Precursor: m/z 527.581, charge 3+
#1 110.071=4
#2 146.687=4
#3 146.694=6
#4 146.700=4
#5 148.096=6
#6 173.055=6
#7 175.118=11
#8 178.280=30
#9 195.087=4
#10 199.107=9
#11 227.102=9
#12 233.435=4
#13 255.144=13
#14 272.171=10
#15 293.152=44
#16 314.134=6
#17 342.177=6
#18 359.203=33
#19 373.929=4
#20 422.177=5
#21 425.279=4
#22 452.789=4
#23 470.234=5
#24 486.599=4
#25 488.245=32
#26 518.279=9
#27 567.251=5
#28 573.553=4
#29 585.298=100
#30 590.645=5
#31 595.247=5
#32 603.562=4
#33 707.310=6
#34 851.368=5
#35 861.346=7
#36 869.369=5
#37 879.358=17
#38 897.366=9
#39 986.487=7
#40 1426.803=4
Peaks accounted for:
y1 +R	175.12
y2 +P	272.17
y3 +S	359.20
y4 +E	488.25
y5 +P	585.30
y5++	293.15
y10	986.49
b2 +GD	173.06
b6	595.25
b10	897.37
y2-NH3	255.14
y3-NH3	342.18
y4-H2O	470.23
b10-H2O	879.36
a6	567.25
a10	869.37
int HG	195.09
int TP	199.11
int PE	227.10
int DTP	314.13
imm H	110.07
Putative IDs:
1. GDTPSHGTGSVPESPR	99%
Chemical formula: C64H101N21O26 | Calculated mass: 1579.7227 Da | Backbone bonds with an ion: 8 of 15 | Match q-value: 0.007 | Measured neutral mass: 1579.721 Da | Residues the ladder does not order: G1-D2, T3-H6, G7-S10

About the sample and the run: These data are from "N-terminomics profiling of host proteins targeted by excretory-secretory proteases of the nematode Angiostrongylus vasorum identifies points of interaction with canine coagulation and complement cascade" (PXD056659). Organisms in this study: Canis lupus familiaris and Angiostrongylus vasorum. Sample details: material: plasma (citrate); health: healthy; tmt channels: Angiostrongylus vasorum ESP-treated and PBS control, 5 dogs each; extract: post-polymer N-terminal peptides (TAILS). The digesting enzyme was trypsin. The spectra come from Orbitrap Fusion Lumos, and fragmentation was by HCD.